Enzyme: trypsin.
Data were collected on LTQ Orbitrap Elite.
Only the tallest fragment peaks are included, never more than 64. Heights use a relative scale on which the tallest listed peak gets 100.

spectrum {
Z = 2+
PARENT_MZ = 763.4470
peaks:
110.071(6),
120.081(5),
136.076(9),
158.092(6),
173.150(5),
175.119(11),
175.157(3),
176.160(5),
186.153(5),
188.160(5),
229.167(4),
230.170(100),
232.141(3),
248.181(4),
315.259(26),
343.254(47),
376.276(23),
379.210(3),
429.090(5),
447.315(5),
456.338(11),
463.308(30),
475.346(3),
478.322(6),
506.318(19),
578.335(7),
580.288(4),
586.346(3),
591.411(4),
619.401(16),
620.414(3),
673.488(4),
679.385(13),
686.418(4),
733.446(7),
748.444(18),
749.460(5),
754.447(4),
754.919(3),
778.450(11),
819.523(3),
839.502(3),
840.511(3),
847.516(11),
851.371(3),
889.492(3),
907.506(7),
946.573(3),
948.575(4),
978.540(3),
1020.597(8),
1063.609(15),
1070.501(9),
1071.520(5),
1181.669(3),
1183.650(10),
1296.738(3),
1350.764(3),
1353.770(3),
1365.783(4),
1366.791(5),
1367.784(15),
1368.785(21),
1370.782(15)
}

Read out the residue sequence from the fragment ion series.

A neutral mass of 1524.879 Da follows from the precursor at m/z 763.4470 with charge 2+.

y ions, from the C-terminus, starting at water plus a proton (19.018):
y1 376.276: +357.258 = K(+229.16)
y2 463.308: +87.032 = S
y3 578.335: +115.027 = D
y4 679.385: +101.050 = T
y5 778.450: +99.065 = V
y ion 1183.650: +405.200 = a gap of unknown composition
Subtract the last y ion from the whole peptide (MH+): 342.24 = L/I with the terminal +229.16

The b series goes from the N-terminus, and its starting value is a proton (1.007):
b1 343.254: +342.247 = L/I with the terminal +229.16
b2 506.318: +163.064 = Y
b3 619.401: +113.083 = L/I
b4 748.444: +129.043 = E
b5 847.516: +99.072 = V

The spectrum is assigned to [TMT6plex]-LYLEVTDSK[TMT6plex], calculated mass 1524.881 Da. Caveat: nothing in these steps tells L from I.

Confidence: 0.99
Peak assignments: 230.17 (intact tag), 343.25 (b1+), 463.31 (y2+), 315.26 (a1+), 376.28 (y1+), 506.32 (b2+), 748.44 (b4+), 619.40 (b3+), 679.39 (y4+), 778.45 (y5+), 847.52 (b5+), 1183.65 (y8+), 136.08 (Imm-Y), 578.34 (y3+), 478.32 (a2+), 754.45 (p-H2O++), 591.41 (a3+), 889.49 (y6-H2O+), 819.52 (a5+)